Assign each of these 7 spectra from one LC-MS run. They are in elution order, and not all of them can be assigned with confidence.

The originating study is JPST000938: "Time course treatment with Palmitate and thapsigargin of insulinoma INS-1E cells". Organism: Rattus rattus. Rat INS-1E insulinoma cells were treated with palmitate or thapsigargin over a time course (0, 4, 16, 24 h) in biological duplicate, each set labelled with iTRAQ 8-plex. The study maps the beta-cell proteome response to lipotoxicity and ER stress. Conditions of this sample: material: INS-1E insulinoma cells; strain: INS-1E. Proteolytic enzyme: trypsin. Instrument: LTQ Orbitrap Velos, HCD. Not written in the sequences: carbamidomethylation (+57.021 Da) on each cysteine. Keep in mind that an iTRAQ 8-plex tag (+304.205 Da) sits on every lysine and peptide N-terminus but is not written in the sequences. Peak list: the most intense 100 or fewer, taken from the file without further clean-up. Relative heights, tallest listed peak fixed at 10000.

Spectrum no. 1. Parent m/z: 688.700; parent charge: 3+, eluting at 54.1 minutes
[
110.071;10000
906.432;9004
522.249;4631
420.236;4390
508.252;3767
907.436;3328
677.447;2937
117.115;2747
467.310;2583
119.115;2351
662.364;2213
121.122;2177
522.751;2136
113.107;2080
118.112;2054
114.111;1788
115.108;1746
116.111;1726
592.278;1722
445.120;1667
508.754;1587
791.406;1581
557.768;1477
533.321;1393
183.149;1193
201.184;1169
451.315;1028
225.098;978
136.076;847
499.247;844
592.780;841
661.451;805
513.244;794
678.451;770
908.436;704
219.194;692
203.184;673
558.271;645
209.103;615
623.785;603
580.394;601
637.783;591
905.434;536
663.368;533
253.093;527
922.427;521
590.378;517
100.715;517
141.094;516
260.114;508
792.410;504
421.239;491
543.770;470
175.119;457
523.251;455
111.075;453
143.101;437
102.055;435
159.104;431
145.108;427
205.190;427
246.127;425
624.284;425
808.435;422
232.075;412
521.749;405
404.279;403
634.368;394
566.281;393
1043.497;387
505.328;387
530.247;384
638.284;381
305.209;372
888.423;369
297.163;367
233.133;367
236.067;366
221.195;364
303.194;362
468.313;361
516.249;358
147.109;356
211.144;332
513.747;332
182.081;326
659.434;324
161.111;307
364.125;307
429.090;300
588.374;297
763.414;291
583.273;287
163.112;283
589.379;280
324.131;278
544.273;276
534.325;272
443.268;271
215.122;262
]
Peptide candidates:
1. DLEEDHACIP(+15.99)IK, more likely than not, 70%
Interpreted peaks:
* 102.055 = E immonium
* 110.071 = H immonium
* 111.075 = H immonium M+1
* 113.107 = tag reporter
* 114.111 = tag reporter
* 115.108 = tag reporter
* 116.111 = tag reporter
* 117.115 = tag reporter
* 118.112 = tag reporter
* 119.115 = tag reporter
* 121.122 = tag reporter
* 209.103 = int HA
* 225.098 = int DH-28
* 232.075 = int AC
* 253.093 = int DH
* 305.209 = tag ion
* 324.131 = int DHA
* 420.236 = b(1)
* 421.239 = b(1) M+1
* 451.315 = y(1)
* 505.328 = a(2)
* 513.244 = b(6)-18(2+)
* 513.747 = b(6)-18(2+) M+1
* 522.249 = b(6)(2+)
* 522.751 = b(6)(2+) M+1
* 523.251 = b(6)(2+) M+2
* 533.321 = b(2)
* 534.325 = b(2) M+1
* 557.768 = b(7)(2+)
* 558.271 = b(7)(2+) M+1
* 634.368 = a(3)
* 637.783 = b(8)(2+)
* 638.284 = b(8)(2+) M+1
* 659.434 = y(3)-18
* 662.364 = b(3)
* 663.368 = b(3) M+1
* 677.447 = y(3)
* 678.451 = y(3) M+1
* 763.414 = a(4)
* 791.406 = b(4)
* 792.410 = b(4) M+1
* 888.423 = b(5)-18
* 906.432 = b(5)
* 907.436 = b(5) M+1
* 908.436 = b(5) M+2
* 1043.497 = b(6)

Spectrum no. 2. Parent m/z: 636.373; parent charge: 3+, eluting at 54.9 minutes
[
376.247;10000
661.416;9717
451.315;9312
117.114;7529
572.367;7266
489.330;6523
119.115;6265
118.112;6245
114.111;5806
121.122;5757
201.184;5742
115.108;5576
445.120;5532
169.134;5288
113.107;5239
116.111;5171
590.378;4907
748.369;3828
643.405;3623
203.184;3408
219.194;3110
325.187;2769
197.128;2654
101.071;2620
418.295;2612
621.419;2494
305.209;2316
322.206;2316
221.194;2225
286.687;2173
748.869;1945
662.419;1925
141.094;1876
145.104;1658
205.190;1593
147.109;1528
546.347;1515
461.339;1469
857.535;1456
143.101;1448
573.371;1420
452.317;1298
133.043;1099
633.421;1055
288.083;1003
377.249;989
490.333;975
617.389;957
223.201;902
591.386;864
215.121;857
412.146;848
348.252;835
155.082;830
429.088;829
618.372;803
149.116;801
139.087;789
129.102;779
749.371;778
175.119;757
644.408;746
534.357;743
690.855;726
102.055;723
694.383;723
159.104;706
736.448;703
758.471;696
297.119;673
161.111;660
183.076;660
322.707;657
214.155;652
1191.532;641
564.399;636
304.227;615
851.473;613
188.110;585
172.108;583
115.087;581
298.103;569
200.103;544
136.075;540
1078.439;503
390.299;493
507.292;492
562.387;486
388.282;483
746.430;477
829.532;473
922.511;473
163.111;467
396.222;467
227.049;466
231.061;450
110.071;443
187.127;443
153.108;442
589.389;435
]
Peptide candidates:
1. ALTAPVQADN(+0.98)GIK, highly likely, 90%
Source protein: Marker of proliferation Ki-67 (Mki67, D4A0Y6) | Position in protein: 2127-2139
Interpreted peaks:
* 101.071 = Q immonium
* 113.107 = tag reporter
* 114.111 = tag reporter
* 115.108 = tag reporter
* 116.111 = tag reporter
* 117.114 = tag reporter
* 118.112 = tag reporter
* 119.115 = tag reporter
* 121.122 = tag reporter
* 288.083 = int DN(+0.98)G
* 305.209 = tag ion
* 325.187 = int PVQ
* 348.252 = a(1)
* 376.247 = b(1)
* 377.249 = b(1) M+1
* 396.222 = int APVQ
* 451.315 = y(1)
* 452.317 = y(1) M+1
* 461.339 = a(2)
* 489.330 = b(2)
* 490.333 = b(2) M+1
* 562.387 = a(3)
* 564.399 = y(2)
* 572.367 = b(3)-18
* 573.371 = b(3)-18 M+1
* 590.378 = b(3)
* 591.386 = b(3) M+1
* 621.419 = y(3)
* 633.421 = a(4)
* 643.405 = b(4)-18
* 644.408 = b(4)-18 M+1
* 661.416 = b(4)
* 662.419 = b(4) M+1
* 736.448 = y(4)
* 758.471 = b(5)
* 829.532 = a(6)
* 851.473 = y(5)
* 857.535 = b(6)
* 922.511 = y(6)

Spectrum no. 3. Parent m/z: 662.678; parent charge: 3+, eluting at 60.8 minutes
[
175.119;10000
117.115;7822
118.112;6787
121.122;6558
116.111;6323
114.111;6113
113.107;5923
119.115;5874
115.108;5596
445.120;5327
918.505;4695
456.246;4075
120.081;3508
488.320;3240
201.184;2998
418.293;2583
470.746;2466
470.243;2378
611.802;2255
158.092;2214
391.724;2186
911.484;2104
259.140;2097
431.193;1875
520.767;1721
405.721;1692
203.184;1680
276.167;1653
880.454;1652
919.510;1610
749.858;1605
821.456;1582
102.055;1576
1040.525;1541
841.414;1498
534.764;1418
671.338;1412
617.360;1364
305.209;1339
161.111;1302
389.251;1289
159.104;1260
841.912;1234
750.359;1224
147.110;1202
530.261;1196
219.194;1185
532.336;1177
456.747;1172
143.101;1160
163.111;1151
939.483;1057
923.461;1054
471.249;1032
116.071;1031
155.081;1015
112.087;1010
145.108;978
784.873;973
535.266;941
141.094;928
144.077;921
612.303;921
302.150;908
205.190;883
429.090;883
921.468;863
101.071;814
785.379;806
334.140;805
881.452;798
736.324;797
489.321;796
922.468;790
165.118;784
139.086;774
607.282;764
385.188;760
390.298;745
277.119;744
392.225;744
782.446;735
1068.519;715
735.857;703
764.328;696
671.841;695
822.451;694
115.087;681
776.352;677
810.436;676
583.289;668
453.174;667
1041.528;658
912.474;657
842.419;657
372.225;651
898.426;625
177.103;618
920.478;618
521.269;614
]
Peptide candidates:
1. INQQEEPGFEVITR plus a sodium ion in place of a proton (+21.982 Da), site not determined, highly likely, 90%
Source protein: TBC1 domain family, member 15 (Tbc1d15, F7EZ89) | Position in protein: 289-302
Interpreted peaks:
* 101.071 = Q immonium
* 102.055 = E immonium
* 112.087 = R-17 immonium
* 113.107 = tag reporter
* 114.111 = tag reporter
* 115.108 = tag reporter
* 116.111 = tag reporter
* 117.115 = tag reporter
* 118.112 = tag reporter
* 119.115 = tag reporter
* 121.122 = tag reporter
* 158.092 = y(1)-17
* 175.119 = y(1)
* 259.140 = y(2)-17
* 276.167 = y(2)
* 302.150 = int PGF
* 305.209 = tag ion
* 334.140 = int GFE
* 372.225 = y(3)-17
* 389.251 = y(3)
* 390.298 = a(1)
* 418.293 = b(1)
* 431.193 = int EPGF
* 488.320 = y(4)
* 489.321 = y(4) M+1
* 530.261 = int PGFEV
* 532.336 = b(2)
* 617.360 = y(5)
* 776.352 = y(13)-17(2+)
* 784.873 = y(13)(2+)
* 785.379 = y(13)(2+) M+1
* 821.456 = y(7)
* 822.451 = y(7) M+1
* 911.484 = a(5)
* 912.474 = a(5) M+1
* 918.505 = y(8)
* 919.510 = y(8) M+1
* 921.468 = b(5)-18
* 922.468 = b(5)-18 M+1
* 939.483 = b(5)
* 1040.525 = a(6)
* 1041.528 = a(6) M+1
* 1068.519 = b(6)

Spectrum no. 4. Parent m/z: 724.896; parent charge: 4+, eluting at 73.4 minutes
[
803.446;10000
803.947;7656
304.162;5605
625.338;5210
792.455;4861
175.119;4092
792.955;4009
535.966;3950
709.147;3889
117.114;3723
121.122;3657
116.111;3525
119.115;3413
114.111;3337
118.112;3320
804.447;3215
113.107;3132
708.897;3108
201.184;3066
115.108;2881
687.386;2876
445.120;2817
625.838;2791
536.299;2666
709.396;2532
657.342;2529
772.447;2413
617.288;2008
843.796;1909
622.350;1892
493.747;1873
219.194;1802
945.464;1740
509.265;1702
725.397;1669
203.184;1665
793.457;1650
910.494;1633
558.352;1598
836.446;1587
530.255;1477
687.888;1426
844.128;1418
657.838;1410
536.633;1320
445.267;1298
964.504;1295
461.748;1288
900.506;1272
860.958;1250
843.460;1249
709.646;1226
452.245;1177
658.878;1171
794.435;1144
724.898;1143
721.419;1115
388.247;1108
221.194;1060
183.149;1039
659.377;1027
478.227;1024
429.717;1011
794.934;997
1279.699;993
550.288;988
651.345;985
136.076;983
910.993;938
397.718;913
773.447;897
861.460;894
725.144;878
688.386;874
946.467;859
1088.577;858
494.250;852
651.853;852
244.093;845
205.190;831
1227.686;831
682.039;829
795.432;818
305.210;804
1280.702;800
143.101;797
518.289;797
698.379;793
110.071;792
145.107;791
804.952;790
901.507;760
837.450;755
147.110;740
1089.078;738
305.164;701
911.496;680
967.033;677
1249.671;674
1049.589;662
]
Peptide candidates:
1. M(+15.99)GLVDQLVDPLGPGIKSPEER and a sodium ion in place of a proton (+21.982 Da), position not fixed by the fragments, highly likely, 90%
Source protein: Trifunctional enzyme subunit alpha, mitochondrial (Hadha, Q64428) | Position in protein: 215-235
Interpreted peaks:
* 113.107 = tag reporter
* 114.111 = tag reporter
* 115.108 = tag reporter
* 116.111 = tag reporter
* 117.114 = tag reporter
* 118.112 = tag reporter
* 119.115 = tag reporter
* 121.122 = tag reporter
* 175.119 = y(1)
* 304.162 = y(2)
* 305.164 = y(2) M+1
* 305.210 = tag ion
* 445.267 = b(2)-64
* 452.245 = b(1)
* 478.227 = int QLVD(+21.98)
* 509.265 = b(2)
* 530.255 = y(4)
* 558.352 = b(3)-64
* 617.288 = y(5)
* 622.350 = b(3)
* 658.878 = y(9)(2+)
* 659.377 = y(9)(2+) M+1
* 687.386 = y(10)(2+)
* 687.888 = y(10)(2+) M+1
* 688.386 = y(10)(2+) M+2
* 708.897 = p-64(4+)
* 709.147 = p-64(4+) M+1
* 709.396 = p-64(4+) M+2
* 709.646 = p-64(4+) M+3
* 721.419 = b(4)
* 724.898 = p(4+)
* 725.144 = p(4+) M+1
* 725.397 = p(4+) M+2
* 772.447 = b(5)-64
* 773.447 = b(5)-64 M+1
* 792.455 = y(12)(2+)
* 792.955 = y(12)(2+) M+1
* 793.457 = y(12)(2+) M+2
* 836.446 = b(5)
* 837.450 = b(5) M+1
* 860.958 = y(13)(2+)
* 861.460 = y(13)(2+) M+1
* 900.506 = b(6)-64
* 901.507 = b(6)-64 M+1
* 910.494 = y(14)(2+)
* 910.993 = y(14)(2+) M+1
* 911.496 = y(14)(2+) M+2
* 964.504 = b(6)
* 967.033 = y(15)(2+)
* 1049.589 = y(6)
* 1088.577 = y(17)(2+)
* 1089.078 = y(17)(2+) M+1
* 1249.671 = b(9)-64

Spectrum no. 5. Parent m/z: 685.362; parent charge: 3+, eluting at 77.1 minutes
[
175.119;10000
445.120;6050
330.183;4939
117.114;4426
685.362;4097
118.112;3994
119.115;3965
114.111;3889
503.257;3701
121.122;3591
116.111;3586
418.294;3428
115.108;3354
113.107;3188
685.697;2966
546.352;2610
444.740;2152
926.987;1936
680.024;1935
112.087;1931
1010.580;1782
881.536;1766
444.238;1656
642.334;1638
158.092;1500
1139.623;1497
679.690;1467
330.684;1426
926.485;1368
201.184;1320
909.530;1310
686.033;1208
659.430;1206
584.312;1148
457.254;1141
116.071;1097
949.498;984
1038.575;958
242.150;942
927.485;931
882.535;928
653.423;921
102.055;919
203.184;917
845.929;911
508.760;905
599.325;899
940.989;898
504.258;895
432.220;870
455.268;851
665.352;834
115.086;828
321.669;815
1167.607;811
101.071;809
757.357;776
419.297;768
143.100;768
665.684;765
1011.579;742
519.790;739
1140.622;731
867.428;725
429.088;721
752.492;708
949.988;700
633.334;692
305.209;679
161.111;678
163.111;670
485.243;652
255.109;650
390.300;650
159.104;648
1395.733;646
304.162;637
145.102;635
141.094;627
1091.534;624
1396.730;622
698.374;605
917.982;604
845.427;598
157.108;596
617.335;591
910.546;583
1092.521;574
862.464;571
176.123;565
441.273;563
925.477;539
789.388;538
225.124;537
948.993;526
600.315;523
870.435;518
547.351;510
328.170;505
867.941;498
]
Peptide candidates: no reliable match

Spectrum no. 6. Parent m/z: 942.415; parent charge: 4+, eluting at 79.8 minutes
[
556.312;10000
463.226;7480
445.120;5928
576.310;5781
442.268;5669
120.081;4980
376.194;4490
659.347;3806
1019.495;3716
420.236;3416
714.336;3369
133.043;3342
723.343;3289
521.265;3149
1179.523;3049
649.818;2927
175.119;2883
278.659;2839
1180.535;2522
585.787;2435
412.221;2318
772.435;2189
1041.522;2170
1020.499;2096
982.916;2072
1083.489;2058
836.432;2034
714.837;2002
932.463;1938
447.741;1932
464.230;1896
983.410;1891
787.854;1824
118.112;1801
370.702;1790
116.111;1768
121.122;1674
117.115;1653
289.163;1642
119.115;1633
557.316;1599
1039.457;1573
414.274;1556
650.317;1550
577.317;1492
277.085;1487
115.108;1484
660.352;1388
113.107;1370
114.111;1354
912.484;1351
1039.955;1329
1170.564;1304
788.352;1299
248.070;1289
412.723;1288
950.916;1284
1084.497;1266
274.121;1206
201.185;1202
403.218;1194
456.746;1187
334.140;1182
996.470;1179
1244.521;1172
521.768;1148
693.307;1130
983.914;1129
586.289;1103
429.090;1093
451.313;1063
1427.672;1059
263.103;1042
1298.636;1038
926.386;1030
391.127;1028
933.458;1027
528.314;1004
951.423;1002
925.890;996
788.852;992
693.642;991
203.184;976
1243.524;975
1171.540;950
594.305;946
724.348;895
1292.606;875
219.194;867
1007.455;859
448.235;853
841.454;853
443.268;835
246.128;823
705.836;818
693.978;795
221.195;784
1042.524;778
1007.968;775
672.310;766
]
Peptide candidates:
1. HNPSTAEEQEM(+31.99)MENLFDALCSCLM(+15.99)LSSNR, about even, 45%
2. HNPSTAEEQEMM(+31.99)ENLFDALCSCLM(+15.99)LSSNR, about even, 45%
Localization is not certain.
Source protein: Beta-catenin-like protein 1 (Ctnnbl1, Q4V8K2) | Position in protein: 299-327
Interpreted peaks under the best match:
* 113.107 = tag reporter
* 114.111 = tag reporter
* 115.108 = tag reporter
* 116.111 = tag reporter
* 117.115 = tag reporter
* 118.112 = tag reporter
* 119.115 = tag reporter
* 121.122 = tag reporter
* 133.043 = C(cam) immonium
* 175.119 = y(1)
* 246.128 = int LC-28
* 248.070 = int CS
* 263.103 = int FD
* 274.121 = int LC
* 278.659 = b(2)(2+)
* 289.163 = y(2)
* 334.140 = int FDA
* 370.702 = b(4)(2+)
* 376.194 = y(3)
* 412.221 = b(5)-18(2+)
* 412.723 = b(5)-18(2+) M+1
* 414.274 = a(1)
* 442.268 = b(1)
* 443.268 = b(1) M+1
* 447.741 = b(6)-18(2+)
* 448.235 = b(6)-17(2+)
* 456.746 = b(6)(2+)
* 463.226 = y(4)
* 464.230 = y(4) M+1
* 521.265 = b(7)(2+)
* 521.768 = b(7)(2+) M+1
* 528.314 = a(2)
* 556.312 = b(2)
* 557.316 = b(2) M+1
* 576.310 = y(5)
* 577.317 = y(5) M+1
* 585.787 = b(8)(2+)
* 586.289 = b(8)(2+) M+1
* 649.818 = b(9)(2+)
* 650.317 = b(9)(2+) M+1
* 659.347 = y(6)-64
* 660.352 = y(6)-64 M+1
* 705.836 = b(10)-17(2+)
* 714.336 = b(10)(2+)
* 714.837 = b(10)(2+) M+1
* 723.343 = y(6)
* 724.348 = y(6) M+1
* 772.435 = y(7)-64
* 836.432 = y(7)
* 841.454 = b(5)
* 912.484 = b(6)
* 925.890 = b(13)(2+)
* 926.386 = b(13)(2+) M+1
* 932.463 = y(8)-64
* 933.458 = y(8)-64 M+1
* 982.916 = b(14)(2+)
* 983.410 = b(14)(2+) M+1
* 983.914 = b(14)(2+) M+2
* 996.470 = y(8)
* 1019.495 = y(9)-64
* 1020.499 = y(9)-64 M+1
* 1039.457 = b(15)(2+)
* 1039.955 = b(15)(2+) M+1
* 1041.522 = b(7)
* 1042.524 = b(7) M+1
* 1083.489 = y(9)
* 1084.497 = y(9) M+1
* 1170.564 = b(8)
* 1179.523 = y(10)-64
* 1180.535 = y(10)-64 M+1
* 1243.524 = y(10)
* 1244.521 = y(10) M+1
* 1292.606 = y(11)-64
* 1298.636 = b(9)
* 1427.672 = b(10)

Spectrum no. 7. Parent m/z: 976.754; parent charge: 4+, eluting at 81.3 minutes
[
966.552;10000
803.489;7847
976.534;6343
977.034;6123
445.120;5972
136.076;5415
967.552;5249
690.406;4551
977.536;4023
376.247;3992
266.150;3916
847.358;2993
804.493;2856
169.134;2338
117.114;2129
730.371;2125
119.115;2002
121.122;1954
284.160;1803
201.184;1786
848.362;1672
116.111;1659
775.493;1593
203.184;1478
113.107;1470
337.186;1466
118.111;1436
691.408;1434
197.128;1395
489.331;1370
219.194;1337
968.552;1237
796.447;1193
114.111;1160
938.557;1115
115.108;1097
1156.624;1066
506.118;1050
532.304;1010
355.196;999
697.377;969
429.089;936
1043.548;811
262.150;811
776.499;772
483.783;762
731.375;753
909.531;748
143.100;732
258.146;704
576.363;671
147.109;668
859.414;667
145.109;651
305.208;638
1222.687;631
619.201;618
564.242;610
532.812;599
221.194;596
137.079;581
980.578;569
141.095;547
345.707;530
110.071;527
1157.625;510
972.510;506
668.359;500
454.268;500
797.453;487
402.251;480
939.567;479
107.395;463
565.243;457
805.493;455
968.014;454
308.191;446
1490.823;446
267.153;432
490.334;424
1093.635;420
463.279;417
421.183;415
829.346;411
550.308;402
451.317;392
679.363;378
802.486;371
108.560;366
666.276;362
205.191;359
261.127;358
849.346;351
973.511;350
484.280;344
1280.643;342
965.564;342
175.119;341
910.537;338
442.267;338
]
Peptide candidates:
1. ALSGGLYPVSAVLCDDDIM(+15.99)LTIKPGEHGSTY, highly likely, 90%
Source protein: Ornithine aminotransferase, mitochondrial (Oat, P04182) | Position in protein: 293-323 | Peptide ends: one end was not made by the enzyme
Interpreted peaks:
* 110.071 = H immonium
* 113.107 = tag reporter
* 114.111 = tag reporter
* 115.108 = tag reporter
* 116.111 = tag reporter
* 117.114 = tag reporter
* 118.111 = tag reporter
* 119.115 = tag reporter
* 121.122 = tag reporter
* 136.076 = Y immonium
* 137.079 = Y immonium M+1
* 169.134 = int PV-28
* 197.128 = int PV
* 258.146 = int LSG
* 261.127 = int YP
* 266.150 = int PVS-18
* 267.153 = int PVS-18 M+1
* 284.160 = int PVS
* 305.208 = tag ion
* 355.196 = int PVSA
* 376.247 = b(1)
* 421.183 = int PGEH
* 454.268 = int PVSAV
* 489.331 = b(2)
* 490.334 = b(2) M+1
* 506.118 = int CDDD
* 564.242 = y(5)
* 565.243 = y(5) M+1
* 576.363 = b(3)
* 690.406 = b(5)
* 691.408 = b(5) M+1
* 775.493 = a(6)
* 776.499 = a(6) M+1
* 803.489 = b(6)
* 804.493 = b(6) M+1
* 805.493 = b(6) M+2
* 829.346 = y(8)-18
* 847.358 = y(8)
* 848.362 = y(8) M+1
* 938.557 = a(7)
* 939.567 = a(7) M+1
* 966.552 = b(7)
* 967.552 = b(7) M+1
* 968.552 = b(7) M+2
* 972.510 = p-17(4+)